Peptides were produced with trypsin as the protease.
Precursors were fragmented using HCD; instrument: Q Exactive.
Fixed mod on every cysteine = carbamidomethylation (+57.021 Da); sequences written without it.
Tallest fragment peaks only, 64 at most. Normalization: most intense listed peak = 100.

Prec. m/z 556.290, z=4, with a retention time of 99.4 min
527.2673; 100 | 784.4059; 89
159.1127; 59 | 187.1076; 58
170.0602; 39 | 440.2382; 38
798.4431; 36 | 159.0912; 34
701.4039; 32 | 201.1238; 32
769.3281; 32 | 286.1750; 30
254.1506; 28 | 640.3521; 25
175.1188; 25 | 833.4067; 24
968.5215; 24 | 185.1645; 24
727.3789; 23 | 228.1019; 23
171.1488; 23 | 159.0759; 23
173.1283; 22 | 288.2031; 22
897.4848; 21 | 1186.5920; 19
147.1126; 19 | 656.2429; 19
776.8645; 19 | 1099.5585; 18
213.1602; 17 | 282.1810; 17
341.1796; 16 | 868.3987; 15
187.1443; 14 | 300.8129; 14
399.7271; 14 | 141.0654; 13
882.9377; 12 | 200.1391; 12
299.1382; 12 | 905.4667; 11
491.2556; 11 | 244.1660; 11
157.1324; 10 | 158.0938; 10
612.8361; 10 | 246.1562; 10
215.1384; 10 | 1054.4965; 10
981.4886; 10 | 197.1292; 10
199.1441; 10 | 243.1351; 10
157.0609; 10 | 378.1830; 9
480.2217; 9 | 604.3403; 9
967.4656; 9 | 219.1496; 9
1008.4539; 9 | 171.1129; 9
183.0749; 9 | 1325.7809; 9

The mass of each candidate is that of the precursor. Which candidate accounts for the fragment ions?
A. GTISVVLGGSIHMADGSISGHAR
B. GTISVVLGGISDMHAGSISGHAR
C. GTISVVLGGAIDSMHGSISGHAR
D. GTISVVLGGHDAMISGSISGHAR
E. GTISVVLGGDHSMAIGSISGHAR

Choose E, GTISVVLGGDHSMAIGSISGHAR.

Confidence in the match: 99%
Labelled peaks: y1 at 175.1188, y2 at 246.1562, y4 at 440.2382, y5 at 527.2673, y6 at 640.3521, y7 at 727.3789, y7+++ at 243.1351, y8 at 784.4059, y9 at 897.4848, y10 at 968.5215, y11 at 1099.5585, y12 at 1186.5920, y16++ at 776.8645, y17++ at 833.4067, y18++ at 882.9377, b2 at 159.0759, y1-NH3 at 158.0938, y20-NH3++ at 967.4656, b2-H2O at 141.0654, b3-H2O at 254.1506, b4-H2O at 341.1796, a3 at 244.1660, internal SV-CO at 159.1127, internal LG at 171.1129, internal VV-CO at 171.1488, internal IS-CO at 173.1283, internal VL-CO at 185.1645, internal SV at 187.1076, internal TI-CO at 187.1443, internal TI-H2O at 197.1292, internal VV at 199.1441, internal IS at 201.1238, internal VL at 213.1602, internal TI at 215.1384, internal SVV at 286.1750